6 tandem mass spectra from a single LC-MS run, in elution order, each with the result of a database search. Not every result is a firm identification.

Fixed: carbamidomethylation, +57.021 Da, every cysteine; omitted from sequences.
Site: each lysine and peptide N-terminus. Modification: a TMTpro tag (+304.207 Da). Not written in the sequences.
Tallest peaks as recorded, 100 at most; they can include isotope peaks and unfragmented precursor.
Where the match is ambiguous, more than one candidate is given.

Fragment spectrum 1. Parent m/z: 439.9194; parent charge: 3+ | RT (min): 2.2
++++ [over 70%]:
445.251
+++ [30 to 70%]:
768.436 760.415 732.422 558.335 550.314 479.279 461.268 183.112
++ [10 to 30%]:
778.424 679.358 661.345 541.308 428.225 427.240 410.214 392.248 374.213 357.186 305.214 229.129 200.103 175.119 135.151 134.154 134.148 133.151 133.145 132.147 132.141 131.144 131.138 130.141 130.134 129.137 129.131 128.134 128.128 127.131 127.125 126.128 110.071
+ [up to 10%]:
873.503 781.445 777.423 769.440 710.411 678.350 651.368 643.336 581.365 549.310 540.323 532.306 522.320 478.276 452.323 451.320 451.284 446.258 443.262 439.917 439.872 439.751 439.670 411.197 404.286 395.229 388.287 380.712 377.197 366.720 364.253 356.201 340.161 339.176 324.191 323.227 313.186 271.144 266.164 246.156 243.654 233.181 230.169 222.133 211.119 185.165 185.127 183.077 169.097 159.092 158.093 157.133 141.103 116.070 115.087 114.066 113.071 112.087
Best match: no confident match

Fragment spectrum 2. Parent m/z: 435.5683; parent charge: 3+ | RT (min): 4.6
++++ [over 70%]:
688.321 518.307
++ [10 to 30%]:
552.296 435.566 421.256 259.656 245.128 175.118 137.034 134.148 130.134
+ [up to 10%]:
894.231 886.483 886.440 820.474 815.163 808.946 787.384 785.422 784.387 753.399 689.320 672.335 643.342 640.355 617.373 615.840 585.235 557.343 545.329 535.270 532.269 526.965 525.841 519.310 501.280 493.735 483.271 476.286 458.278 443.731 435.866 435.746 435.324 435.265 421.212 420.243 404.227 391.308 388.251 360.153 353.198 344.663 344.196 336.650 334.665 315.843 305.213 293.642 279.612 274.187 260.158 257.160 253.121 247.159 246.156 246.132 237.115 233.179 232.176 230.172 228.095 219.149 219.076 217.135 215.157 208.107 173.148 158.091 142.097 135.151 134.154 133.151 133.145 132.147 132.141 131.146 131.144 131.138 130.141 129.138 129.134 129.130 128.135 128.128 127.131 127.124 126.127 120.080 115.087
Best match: DD(-18.01)NGVPFVR
Assignment confidence: 0.30
Next best: D(-18.01)DNGVPFVR (confidence 0.10); something unlisted (confidence 0.60)
The doubt is over which residue is modified.
Ions assigned under the best match:
120.08 imm. F
126.13 reporter ion
127.12 reporter ion
127.13 reporter ion
128.13 reporter ion
128.14 reporter ion
129.13 reporter ion
129.13 reporter ion
129.14 reporter ion
130.13 reporter ion
130.14 reporter ion
131.14 reporter ion
131.14 reporter ion
131.15 reporter ion
132.14 reporter ion
132.15 reporter ion
133.15 reporter ion
133.15 reporter ion
134.15 reporter ion
134.15 reporter ion
135.15 reporter ion
158.09 y1-NH3
175.12 y1
217.14 internal PF-CO
245.13 internal PF
246.13 internal PF 13C
257.16 y2-NH3
259.66 y4(2+)
260.16 y4(2+) 13C
274.19 y2
305.21 whole tag
344.20 internal VPF
404.23 y3-NH3
420.24 b1
421.26 y3
435.57 parent(3+)
501.28 y4-NH3
518.31 y4
519.31 y4 13C
617.37 y5
688.32 b4
689.32 b4 13C
787.38 b5

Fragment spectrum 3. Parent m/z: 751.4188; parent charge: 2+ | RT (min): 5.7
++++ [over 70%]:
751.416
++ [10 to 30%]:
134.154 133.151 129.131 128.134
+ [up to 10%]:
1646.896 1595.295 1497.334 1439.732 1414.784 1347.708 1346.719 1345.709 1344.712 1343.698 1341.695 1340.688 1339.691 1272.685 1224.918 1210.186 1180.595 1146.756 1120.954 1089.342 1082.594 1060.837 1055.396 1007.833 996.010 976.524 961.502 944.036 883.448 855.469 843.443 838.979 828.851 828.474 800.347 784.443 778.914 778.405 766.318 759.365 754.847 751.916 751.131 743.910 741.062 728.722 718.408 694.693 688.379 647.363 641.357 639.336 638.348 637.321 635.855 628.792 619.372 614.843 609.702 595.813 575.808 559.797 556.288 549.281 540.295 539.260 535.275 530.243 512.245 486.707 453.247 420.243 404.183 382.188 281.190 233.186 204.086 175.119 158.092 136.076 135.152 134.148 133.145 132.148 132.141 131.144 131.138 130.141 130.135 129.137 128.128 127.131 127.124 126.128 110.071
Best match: DNLAQDLAT(-18.01)VR
Assignment confidence: 0.70
Next best: DNLAQD(-18.01)LATVR (confidence 0.05); something unlisted (confidence 0.25)
The doubt is over which residue is modified.
Ions assigned under the best match:
126.13 reporter ion
127.12 reporter ion
127.13 reporter ion
128.13 reporter ion
128.13 reporter ion
129.13 reporter ion
129.14 reporter ion
130.14 reporter ion
130.14 reporter ion
131.14 reporter ion
131.14 reporter ion
132.14 reporter ion
132.15 reporter ion
133.15 reporter ion
133.15 reporter ion
134.15 reporter ion
134.15 reporter ion
135.15 reporter ion
158.09 y1-NH3
175.12 y1
420.24 b1
619.37 a3
647.36 b3
718.41 b4
751.42 parent(2+)
751.92 parent(2+) 13C
784.44 y7
855.47 y8
961.50 b6
1082.59 y10

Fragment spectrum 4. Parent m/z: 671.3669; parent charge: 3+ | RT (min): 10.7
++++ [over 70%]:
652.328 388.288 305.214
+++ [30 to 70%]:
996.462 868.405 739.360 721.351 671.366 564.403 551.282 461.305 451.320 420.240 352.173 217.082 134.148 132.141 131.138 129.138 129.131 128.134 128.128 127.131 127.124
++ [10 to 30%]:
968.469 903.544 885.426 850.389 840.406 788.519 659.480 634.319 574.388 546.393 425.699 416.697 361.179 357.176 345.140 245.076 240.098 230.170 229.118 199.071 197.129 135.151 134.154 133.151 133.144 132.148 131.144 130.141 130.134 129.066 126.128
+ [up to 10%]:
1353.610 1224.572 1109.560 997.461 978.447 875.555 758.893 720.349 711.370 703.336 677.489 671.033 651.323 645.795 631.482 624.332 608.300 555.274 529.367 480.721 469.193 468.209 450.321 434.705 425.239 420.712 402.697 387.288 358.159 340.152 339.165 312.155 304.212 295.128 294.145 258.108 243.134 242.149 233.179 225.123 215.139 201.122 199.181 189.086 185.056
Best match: DMTSEQLDE(-18.01)ILK
Assignment confidence: 0.80
Next best: something unlisted (confidence 0.20)
Ions assigned:
126.13 reporter ion
127.12 reporter ion
127.13 reporter ion
128.13 reporter ion
128.13 reporter ion
129.13 reporter ion
129.14 reporter ion
130.13 reporter ion
130.14 reporter ion
131.14 reporter ion
131.14 reporter ion
132.14 reporter ion
132.15 reporter ion
133.14 reporter ion
133.15 reporter ion
134.15 reporter ion
134.15 reporter ion
135.15 reporter ion
305.21 whole tag
340.15 internal LDE(-18.01)
345.14 internal SEQ
357.18 internal QLD
420.24 b1
451.32 y1
468.21 internal QLDE(-18.01)
546.39 y2-H2O
551.28 b2
564.40 y2
624.33 a3
634.32 b3-H2O
652.33 b3
659.48 y3-H2O
671.37 parent(3+)
677.49 y3
711.37 a4
721.35 b4-H2O
739.36 b4
788.52 y4
840.41 a5
850.39 b5-H2O
868.41 b5
903.54 y5
968.47 a6
978.45 b6-H2O
996.46 b6
997.46 b6 13C
1224.57 b8

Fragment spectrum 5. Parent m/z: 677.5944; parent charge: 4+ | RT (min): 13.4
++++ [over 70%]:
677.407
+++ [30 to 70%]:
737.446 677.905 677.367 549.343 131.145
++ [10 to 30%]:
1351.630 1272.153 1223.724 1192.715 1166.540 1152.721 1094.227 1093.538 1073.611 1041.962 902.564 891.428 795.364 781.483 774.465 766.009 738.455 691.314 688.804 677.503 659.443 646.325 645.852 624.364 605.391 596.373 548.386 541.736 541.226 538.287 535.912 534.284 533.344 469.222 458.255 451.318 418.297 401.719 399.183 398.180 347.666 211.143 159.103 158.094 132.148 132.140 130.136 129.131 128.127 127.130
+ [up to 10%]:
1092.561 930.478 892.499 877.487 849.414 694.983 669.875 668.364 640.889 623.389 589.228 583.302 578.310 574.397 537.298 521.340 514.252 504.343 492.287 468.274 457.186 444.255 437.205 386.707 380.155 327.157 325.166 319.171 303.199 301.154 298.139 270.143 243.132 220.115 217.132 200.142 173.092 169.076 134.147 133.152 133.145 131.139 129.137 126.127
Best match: AGVLEELGPWGDSLEETGAATGSR isolated at M+1
Assignment confidence: 0.30
Next best: something unlisted (confidence 0.70)
Ions assigned:
126.13 reporter ion
127.13 reporter ion
128.13 reporter ion
129.13 reporter ion
129.14 reporter ion
130.14 reporter ion
131.14 reporter ion
131.15 reporter ion
132.14 reporter ion
132.15 reporter ion
133.15 reporter ion
133.15 reporter ion
134.15 reporter ion
158.09 y1-NH3
301.15 y7-H2O(2+)
319.17 y3
504.34 a3
774.47 b5
849.41 y9
1073.61 b8

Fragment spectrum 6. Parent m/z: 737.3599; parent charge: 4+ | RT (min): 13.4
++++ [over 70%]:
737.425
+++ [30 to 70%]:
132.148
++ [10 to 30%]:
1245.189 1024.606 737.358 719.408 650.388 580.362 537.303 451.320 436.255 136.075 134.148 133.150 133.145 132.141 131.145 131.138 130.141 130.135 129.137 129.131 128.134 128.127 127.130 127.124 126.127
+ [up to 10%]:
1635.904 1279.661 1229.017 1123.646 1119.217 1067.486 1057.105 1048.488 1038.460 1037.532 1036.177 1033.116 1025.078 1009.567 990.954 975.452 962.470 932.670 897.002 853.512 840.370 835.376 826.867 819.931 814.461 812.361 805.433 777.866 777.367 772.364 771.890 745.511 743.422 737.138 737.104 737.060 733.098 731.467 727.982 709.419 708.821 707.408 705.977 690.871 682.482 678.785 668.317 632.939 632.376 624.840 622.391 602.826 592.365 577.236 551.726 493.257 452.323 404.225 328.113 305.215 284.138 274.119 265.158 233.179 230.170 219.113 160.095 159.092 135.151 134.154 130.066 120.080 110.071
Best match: MTLSNPSELDELMSEEAYEK with a sodium ion in place of a proton (+21.982 Da); the site is not settled
Assignment confidence: 0.90
Species: Homo sapiens
Ions assigned:
126.13 reporter ion
127.12 reporter ion
127.13 reporter ion
128.13 reporter ion
128.13 reporter ion
129.13 reporter ion
129.14 reporter ion
130.14 reporter ion
130.14 reporter ion
131.14 reporter ion
131.15 reporter ion
132.14 reporter ion
132.15 reporter ion
133.15 reporter ion
133.15 reporter ion
134.15 reporter ion
134.15 reporter ion
135.15 reporter ion
136.08 imm. Y
305.22 whole tag
436.26 b1
451.32 y1
452.32 y1 13C
537.30 b2
580.36 y2
622.39 a3
632.38 b3-H2O
650.39 b3
719.41 b4-H2O
733.10 parent-NH3(4+)
737.36 parent(4+)
743.42 y3
777.87 y10(2+)
814.46 y4
826.87 y11-NH3(2+)
835.38 y11(2+)
990.95 y14-H2O(2+)
1048.49 y15(2+)

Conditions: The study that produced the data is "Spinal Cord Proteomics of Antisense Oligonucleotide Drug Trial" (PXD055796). The specimen is from Homo sapiens. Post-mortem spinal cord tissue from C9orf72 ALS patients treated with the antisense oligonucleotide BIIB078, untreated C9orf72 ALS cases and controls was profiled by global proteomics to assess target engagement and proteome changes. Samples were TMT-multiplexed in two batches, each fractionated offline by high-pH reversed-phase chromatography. The sample: run type: fraction series; material: spinal cord tissue; extract: high-pH reversed-phase peptide fraction; fraction: 58. The enzyme used for digestion was trypsin. How were the spectra acquired? On Orbitrap Astral, using HCD.